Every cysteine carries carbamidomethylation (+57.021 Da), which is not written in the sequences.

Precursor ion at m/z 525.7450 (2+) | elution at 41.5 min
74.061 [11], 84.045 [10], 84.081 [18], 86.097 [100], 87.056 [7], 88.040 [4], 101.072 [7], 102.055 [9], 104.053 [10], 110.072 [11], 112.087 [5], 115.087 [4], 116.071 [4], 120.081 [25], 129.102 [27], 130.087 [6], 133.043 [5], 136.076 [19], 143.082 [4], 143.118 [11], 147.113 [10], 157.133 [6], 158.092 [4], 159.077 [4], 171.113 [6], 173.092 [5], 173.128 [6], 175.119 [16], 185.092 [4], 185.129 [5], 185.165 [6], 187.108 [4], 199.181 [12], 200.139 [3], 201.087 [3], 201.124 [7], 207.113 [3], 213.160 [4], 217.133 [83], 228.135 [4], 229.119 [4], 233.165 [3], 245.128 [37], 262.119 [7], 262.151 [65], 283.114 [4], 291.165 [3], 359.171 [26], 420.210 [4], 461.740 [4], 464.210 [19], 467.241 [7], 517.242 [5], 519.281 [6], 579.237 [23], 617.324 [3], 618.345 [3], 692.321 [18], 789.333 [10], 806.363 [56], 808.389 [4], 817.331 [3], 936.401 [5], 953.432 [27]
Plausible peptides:
1) PFNLDSDSR (prob. 99%)
Chemical formula: C44H67N13O17; Calculated mass: 1049.4778 Da; Error: -2.2 ppm; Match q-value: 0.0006; From protein: pyruvate dehydrogenase (NADP(+)) (GL50803_00114609, E2RTZ1); Protein's organism: Giardia intestinalis; Observed mass: 1049.475 Da
Ions assigned: 86.097 [imm(L/I)] | 87.056 [imm(N)] | 88.040 [imm(D)] | 112.087 [imm(R-NH3)] | 120.081 [imm(F)] | 158.092 [y1-NH3] | 175.119 [y1] | 200.139 [internal-NL-CO] | 201.124 [internal-LD-CO] | 217.133 [a2] | 228.135 [internal-NL] | 229.119 [internal-LD] | 245.128 [b2] | 262.119 [internal-FN] | 262.151 [y2] | 359.171 [b3] | 464.210 [y4] | 579.237 [y5] | 692.321 [y6] | 789.333 [b7] | 806.363 [y7] | 936.401 [y8-NH3] | 953.432 [y8]

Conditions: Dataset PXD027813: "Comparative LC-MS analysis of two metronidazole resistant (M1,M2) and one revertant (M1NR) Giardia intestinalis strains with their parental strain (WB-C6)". The sample material stems from Giardia lamblia ATCC 50803. Recorded for this sample: material: trophozoite cells; medium: TYI-S-33; strain: WB-C6; genotype: parental, metronidazole sensitive. Protein cleavage by trypsin. Fragment spectra were generated by HCD and measured on Q Exactive Plus.